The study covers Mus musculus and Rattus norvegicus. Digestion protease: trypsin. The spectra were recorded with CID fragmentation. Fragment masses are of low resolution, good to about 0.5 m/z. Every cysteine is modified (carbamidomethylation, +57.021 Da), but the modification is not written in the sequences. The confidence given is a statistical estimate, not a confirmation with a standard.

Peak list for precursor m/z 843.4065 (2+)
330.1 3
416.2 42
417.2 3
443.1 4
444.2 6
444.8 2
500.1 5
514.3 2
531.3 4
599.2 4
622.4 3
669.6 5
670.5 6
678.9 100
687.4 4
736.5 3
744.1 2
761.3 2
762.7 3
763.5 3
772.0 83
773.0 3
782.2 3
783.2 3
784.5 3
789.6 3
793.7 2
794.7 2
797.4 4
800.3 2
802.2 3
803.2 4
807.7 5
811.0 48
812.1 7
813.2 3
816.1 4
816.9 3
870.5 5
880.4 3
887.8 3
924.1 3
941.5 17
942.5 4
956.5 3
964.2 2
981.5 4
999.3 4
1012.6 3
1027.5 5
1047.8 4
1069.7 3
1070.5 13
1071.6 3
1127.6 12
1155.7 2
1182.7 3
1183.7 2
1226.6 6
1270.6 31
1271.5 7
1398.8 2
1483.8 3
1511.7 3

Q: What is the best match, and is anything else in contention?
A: [+27.9949]-DADIGVAEAERDAGIR
Probability correct: 85%

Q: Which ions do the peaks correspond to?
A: b3+ (330.1), y4+ (416.2), y4+ 13C (417.2), b4+ (443.1), b5+ (500.1), y5-NH3+ (514.3), y5+ (531.3), b6+ (599.2), y12++ (622.4), y13++ (678.9), y6+ (687.4), y14++ (736.5), y15++ (772.0), b10-H2O+ (981.5), y10-NH3+ (1070.5), y10-NH3+ 13C (1071.6), a11+ (1127.6), b11+ (1155.7), y12-NH3+ (1226.6), b12+ (1270.6), b12+ 13C (1271.5), b15+ (1511.7)

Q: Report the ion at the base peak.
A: The peak at m/z 678.9 comes from y13++, that is, the last 13 residues (IGVAEAERDAGIR), charge 2+.

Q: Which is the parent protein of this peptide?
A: Flotillin-2 (Flot2, Q60634, Mus musculus), residues 178 to 193 (shared; other genes: 1).